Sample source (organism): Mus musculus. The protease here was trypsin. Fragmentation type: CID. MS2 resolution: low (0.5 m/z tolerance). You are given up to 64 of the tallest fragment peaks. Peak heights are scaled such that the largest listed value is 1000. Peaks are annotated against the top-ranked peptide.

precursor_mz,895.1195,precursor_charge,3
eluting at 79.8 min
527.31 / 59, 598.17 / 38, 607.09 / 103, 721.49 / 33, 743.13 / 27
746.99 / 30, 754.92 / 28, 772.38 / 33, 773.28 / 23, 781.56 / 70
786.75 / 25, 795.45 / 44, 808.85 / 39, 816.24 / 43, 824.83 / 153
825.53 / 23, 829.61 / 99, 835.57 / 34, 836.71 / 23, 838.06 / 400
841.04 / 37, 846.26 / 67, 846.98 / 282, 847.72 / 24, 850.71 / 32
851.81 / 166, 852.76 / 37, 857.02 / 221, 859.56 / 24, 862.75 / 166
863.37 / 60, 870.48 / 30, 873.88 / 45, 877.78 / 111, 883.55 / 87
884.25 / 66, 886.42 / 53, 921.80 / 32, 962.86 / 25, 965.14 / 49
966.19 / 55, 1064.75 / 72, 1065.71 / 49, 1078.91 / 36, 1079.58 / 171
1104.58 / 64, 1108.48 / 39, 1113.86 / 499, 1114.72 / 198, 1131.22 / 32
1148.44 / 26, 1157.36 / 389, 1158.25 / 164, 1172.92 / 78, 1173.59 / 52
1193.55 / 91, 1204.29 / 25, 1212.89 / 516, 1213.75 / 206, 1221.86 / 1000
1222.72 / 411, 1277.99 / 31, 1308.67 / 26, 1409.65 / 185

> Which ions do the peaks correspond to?
851.81 = y8; 1212.89 = y11 +PPS(ph); 607.09 = y11^2; 829.61 = y15^2; 886.42 = y16^2 +L; 921.80 = y17^2 +A; 1157.36 = y22^2; 1221.86 = y23^2 +E; 1064.75 = y21-H3PO4^2; 1108.48 = y22-H3PO4^2; 1172.92 = y23-H3PO4^2; 824.83 = b16-H2O^2; 1078.91 = b21-H3PO4^2; 1113.86 = b11 or y21^2; 862.75 = precursor-H3PO4^3; 852.76 = y8 iso1; 1213.75 = y11 iso1

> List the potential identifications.
LQESPSLSALSETQPPS(ph)PARPSVPK 95%

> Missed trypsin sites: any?
Count: 0.

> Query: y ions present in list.
y8, y11, y15, y16, y17, y22 and y23.